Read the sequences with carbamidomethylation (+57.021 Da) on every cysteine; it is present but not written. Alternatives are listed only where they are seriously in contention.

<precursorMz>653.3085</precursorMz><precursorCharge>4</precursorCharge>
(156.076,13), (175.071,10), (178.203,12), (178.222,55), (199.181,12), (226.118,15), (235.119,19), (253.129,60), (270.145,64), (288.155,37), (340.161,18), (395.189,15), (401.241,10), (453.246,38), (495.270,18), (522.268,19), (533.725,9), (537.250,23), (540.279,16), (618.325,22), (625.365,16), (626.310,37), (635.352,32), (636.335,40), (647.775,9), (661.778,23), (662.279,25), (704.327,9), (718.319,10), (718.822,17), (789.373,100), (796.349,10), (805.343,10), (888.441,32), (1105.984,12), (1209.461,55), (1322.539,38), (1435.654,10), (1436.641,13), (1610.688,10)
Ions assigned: 156.08 is y1 +H | 253.13 is y2 +P | 495.27 is y3 +K[+114.0429] | 626.31 is y4 +M | 789.37 is y5 +Y | 395.19 is y5 2+ | 888.44 is y6 +V | 718.32 is y16 3+ | 175.07 is b2 +SS | 288.16 is b3 +L | 401.24 is b4 +L | 805.34 is b14 2+ | 235.12 is y2-H2O | 270.15 is b3-H2O | 796.35 is b14-H2O 2+ | 537.25 is internal YMK[+114.0429]
Shortlist:
* SSLLGSGDWHQYYDIVYMK[+114.0429]PH (0.99)
Precursor mass error: +1.5 ppm; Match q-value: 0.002; Protein match: E3 ubiquitin-protein ligase RNF213 (RNF213, Q63HN8); Position in protein: 484-504; Peptide ends: one end was not made by the enzyme; Order not shown by the fragments: S6-D14

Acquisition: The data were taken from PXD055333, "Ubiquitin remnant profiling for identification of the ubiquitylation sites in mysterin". Sample: Homo sapiens. Conditions of this sample: strain: HEK293T; material: cells; genotype: mysterin wild type overexpression; extract: K-ε-GG ubiquitin remnant peptide enrichment. Protein cleavage by trypsin. Instrument: Orbitrap Fusion Lumos (fragmentation by HCD).